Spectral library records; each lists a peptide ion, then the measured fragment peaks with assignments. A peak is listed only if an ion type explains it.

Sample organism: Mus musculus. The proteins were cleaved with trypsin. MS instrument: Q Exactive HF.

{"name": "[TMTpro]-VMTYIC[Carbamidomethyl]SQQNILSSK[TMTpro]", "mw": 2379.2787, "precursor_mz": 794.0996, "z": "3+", "peaks": [
  {"mz": 136.08, "intensity": 25, "label": "Imm-Y"},
  {"mz": 198.09, "intensity": 4, "label": "internal SQ-H2O"},
  {"mz": 200.14, "intensity": 7, "label": "internal NI-CO"},
  {"mz": 216.10, "intensity": 14, "label": "internal SQ"},
  {"mz": 228.13, "intensity": 5, "label": "internal NI"},
  {"mz": 243.11, "intensity": 10, "label": "internal QN"},
  {"mz": 248.07, "intensity": 7, "label": "internal C[Carbamidomethyl]S"},
  {"mz": 257.12, "intensity": 4, "label": "internal QQ"},
  {"mz": 305.21, "intensity": 14, "label": "whole tag"},
  {"mz": 356.19, "intensity": 5, "label": "internal QNI"},
  {"mz": 358.12, "intensity": 8, "label": "internal C[Carbamidomethyl]SQ-H2O"},
  {"mz": 376.13, "intensity": 11, "label": "internal C[Carbamidomethyl]SQ"},
  {"mz": 376.29, "intensity": 9, "label": "a1"},
  {"mz": 404.28, "intensity": 35, "label": "b1"},
  {"mz": 451.32, "intensity": 32, "label": "y1"},
  {"mz": 504.19, "intensity": 4, "label": "internal C[Carbamidomethyl]SQQ"},
  {"mz": 535.32, "intensity": 22, "label": "b2"},
  {"mz": 538.35, "intensity": 39, "label": "y2"},
  {"mz": 607.37, "intensity": 4, "label": "y3-H2O"},
  {"mz": 618.36, "intensity": 16, "label": "b3-H2O"},
  {"mz": 625.38, "intensity": 73, "label": "y3"},
  {"mz": 636.37, "intensity": 50, "label": "b3"},
  {"mz": 720.46, "intensity": 4, "label": "y4-H2O"},
  {"mz": 738.47, "intensity": 65, "label": "y4"},
  {"mz": 771.44, "intensity": 13, "label": "a4"},
  {"mz": 781.42, "intensity": 17, "label": "b4-H2O"},
  {"mz": 799.43, "intensity": 100, "label": "b4"},
  {"mz": 851.55, "intensity": 11, "label": "y5"},
  {"mz": 884.52, "intensity": 10, "label": "a5"},
  {"mz": 912.52, "intensity": 73, "label": "b5"},
  {"mz": 965.59, "intensity": 7, "label": "y6"},
  {"mz": 1044.55, "intensity": 8, "label": "a6"},
  {"mz": 1072.55, "intensity": 27, "label": "b6"},
  {"mz": 1141.57, "intensity": 5, "label": "b7-H2O"},
  {"mz": 1159.58, "intensity": 9, "label": "b7"},
  {"mz": 1269.63, "intensity": 4, "label": "b8-H2O"},
  {"mz": 1287.64, "intensity": 7, "label": "b8"}
]}
Conf.: 99%

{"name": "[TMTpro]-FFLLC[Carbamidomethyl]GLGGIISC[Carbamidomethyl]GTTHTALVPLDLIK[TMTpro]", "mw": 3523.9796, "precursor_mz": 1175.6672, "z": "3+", "peaks": [
  {"mz": 239.11, "intensity": 9, "label": "internal TH"},
  {"mz": 305.21, "intensity": 13, "label": "whole tag"},
  {"mz": 326.17, "intensity": 13, "label": "internal PLD"},
  {"mz": 423.23, "intensity": 5, "label": "internal HTAL"},
  {"mz": 424.29, "intensity": 12, "label": "a1"},
  {"mz": 439.25, "intensity": 12, "label": "internal PLDL"},
  {"mz": 451.32, "intensity": 68, "label": "y1"},
  {"mz": 452.28, "intensity": 35, "label": "b1"},
  {"mz": 552.34, "intensity": 4, "label": "internal PLDLI"},
  {"mz": 564.40, "intensity": 21, "label": "y2"},
  {"mz": 571.36, "intensity": 6, "label": "a2"},
  {"mz": 599.35, "intensity": 33, "label": "b2"},
  {"mz": 677.49, "intensity": 31, "label": "y3"},
  {"mz": 684.44, "intensity": 7, "label": "a3"},
  {"mz": 712.44, "intensity": 42, "label": "b3"},
  {"mz": 792.51, "intensity": 13, "label": "y4"},
  {"mz": 797.52, "intensity": 4, "label": "a4"},
  {"mz": 825.52, "intensity": 33, "label": "b4"},
  {"mz": 905.60, "intensity": 5, "label": "y5"},
  {"mz": 957.56, "intensity": 4, "label": "a5"},
  {"mz": 984.64, "intensity": 4, "label": "y6-H2O"},
  {"mz": 985.55, "intensity": 15, "label": "b5"},
  {"mz": 1002.65, "intensity": 100, "label": "y6"},
  {"mz": 1042.57, "intensity": 18, "label": "b6"},
  {"mz": 1061.05, "intensity": 4, "label": "b17-H2O²⁺"},
  {"mz": 1070.06, "intensity": 5, "label": "b17²⁺"},
  {"mz": 1101.72, "intensity": 15, "label": "y7"},
  {"mz": 1111.58, "intensity": 9, "label": "b18-H2O²⁺"},
  {"mz": 1120.58, "intensity": 9, "label": "b18²⁺"},
  {"mz": 1127.66, "intensity": 5, "label": "a7"},
  {"mz": 1147.09, "intensity": 9, "label": "b19-H2O²⁺"},
  {"mz": 1155.66, "intensity": 17, "label": "b7"},
  {"mz": 1156.10, "intensity": 11, "label": "b19²⁺"},
  {"mz": 1212.64, "intensity": 6, "label": "b20²⁺"},
  {"mz": 1212.67, "intensity": 6, "label": "b8"},
  {"mz": 1213.14, "intensity": 11, "label": "b20²⁺ isotope"},
  {"mz": 1214.80, "intensity": 7, "label": "y8"},
  {"mz": 1262.17, "intensity": 4, "label": "b21²⁺"},
  {"mz": 1269.70, "intensity": 19, "label": "b9"},
  {"mz": 1285.84, "intensity": 7, "label": "y9"},
  {"mz": 1354.79, "intensity": 4, "label": "a10"},
  {"mz": 1382.78, "intensity": 16, "label": "b10"},
  {"mz": 1386.89, "intensity": 6, "label": "y10"},
  {"mz": 1495.87, "intensity": 11, "label": "b11"},
  {"mz": 1582.90, "intensity": 3, "label": "b12"}
]}
Conf.: 99%

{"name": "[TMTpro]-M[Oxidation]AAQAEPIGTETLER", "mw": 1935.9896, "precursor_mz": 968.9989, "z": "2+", "peaks": [
  {"mz": 158.09, "intensity": 5, "label": "y1-NH3"},
  {"mz": 175.12, "intensity": 30, "label": "y1"},
  {"mz": 287.13, "intensity": 4, "label": "y2-NH3"},
  {"mz": 305.21, "intensity": 13, "label": "whole tag"},
  {"mz": 417.25, "intensity": 4, "label": "y3"},
  {"mz": 452.25, "intensity": 15, "label": "b1"},
  {"mz": 459.29, "intensity": 14, "label": "b2-CH4SO"},
  {"mz": 518.29, "intensity": 21, "label": "y4"},
  {"mz": 523.29, "intensity": 7, "label": "b2"},
  {"mz": 530.33, "intensity": 17, "label": "b3-CH4SO"},
  {"mz": 594.32, "intensity": 9, "label": "b3"},
  {"mz": 647.34, "intensity": 5, "label": "y5"},
  {"mz": 658.38, "intensity": 18, "label": "b4-CH4SO"},
  {"mz": 722.38, "intensity": 7, "label": "b4"},
  {"mz": 729.42, "intensity": 13, "label": "b5-CH4SO"},
  {"mz": 793.42, "intensity": 5, "label": "b5"},
  {"mz": 805.41, "intensity": 13, "label": "y7"},
  {"mz": 858.46, "intensity": 34, "label": "b6-CH4SO"},
  {"mz": 922.46, "intensity": 13, "label": "b6"},
  {"mz": 937.00, "intensity": 72, "label": "p-CH4SO²⁺"},
  {"mz": 937.50, "intensity": 100, "label": "p-CH4SO²⁺ isotope"},
  {"mz": 955.51, "intensity": 4, "label": "b7-CH4SO"},
  {"mz": 998.51, "intensity": 6, "label": "y9-NH3"},
  {"mz": 1015.54, "intensity": 71, "label": "y9"},
  {"mz": 1144.58, "intensity": 10, "label": "y10"},
  {"mz": 1215.62, "intensity": 17, "label": "y11"},
  {"mz": 1325.67, "intensity": 4, "label": "y12-H2O"},
  {"mz": 1326.66, "intensity": 6, "label": "y12-NH3"},
  {"mz": 1343.68, "intensity": 9, "label": "y12"},
  {"mz": 1414.72, "intensity": 13, "label": "y13"},
  {"mz": 1485.75, "intensity": 20, "label": "y14"},
  {"mz": 1744.87, "intensity": 5, "label": "b14-H2O"}
]}
Conf.: 99%

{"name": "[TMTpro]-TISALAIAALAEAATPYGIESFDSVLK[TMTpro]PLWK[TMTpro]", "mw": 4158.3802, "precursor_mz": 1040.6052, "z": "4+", "peaks": [
  {"mz": 120.08, "intensity": 13, "label": "Imm-F"},
  {"mz": 136.08, "intensity": 13, "label": "Imm-Y"},
  {"mz": 159.09, "intensity": 12, "label": "Imm-W"},
  {"mz": 256.17, "intensity": 13, "label": "internal ALA"},
  {"mz": 272.12, "intensity": 6, "label": "internal AEA"},
  {"mz": 305.21, "intensity": 18, "label": "whole tag"},
  {"mz": 318.14, "intensity": 11, "label": "internal PYG"},
  {"mz": 451.32, "intensity": 41, "label": "y1"},
  {"mz": 519.35, "intensity": 7, "label": "b2"},
  {"mz": 560.27, "intensity": 7, "label": "internal PYGIE"},
  {"mz": 637.40, "intensity": 21, "label": "y2"},
  {"mz": 640.42, "intensity": 6, "label": "y5²⁺"},
  {"mz": 677.42, "intensity": 35, "label": "b4"},
  {"mz": 732.49, "intensity": 6, "label": "internal SVLK[TMTpro]"},
  {"mz": 790.02, "intensity": 8, "label": "y8²⁺"},
  {"mz": 790.50, "intensity": 27, "label": "b5"},
  {"mz": 847.54, "intensity": 100, "label": "y4"},
  {"mz": 861.54, "intensity": 92, "label": "b6"},
  {"mz": 974.62, "intensity": 24, "label": "b7"},
  {"mz": 1029.10, "intensity": 5, "label": "y12²⁺"},
  {"mz": 1045.66, "intensity": 18, "label": "b8"},
  {"mz": 1116.70, "intensity": 20, "label": "b9"},
  {"mz": 1229.78, "intensity": 5, "label": "b10"},
  {"mz": 1244.21, "intensity": 15, "label": "y16²⁺"},
  {"mz": 1279.84, "intensity": 14, "label": "y5"},
  {"mz": 1392.92, "intensity": 9, "label": "y6"}
]}
Conf.: 99%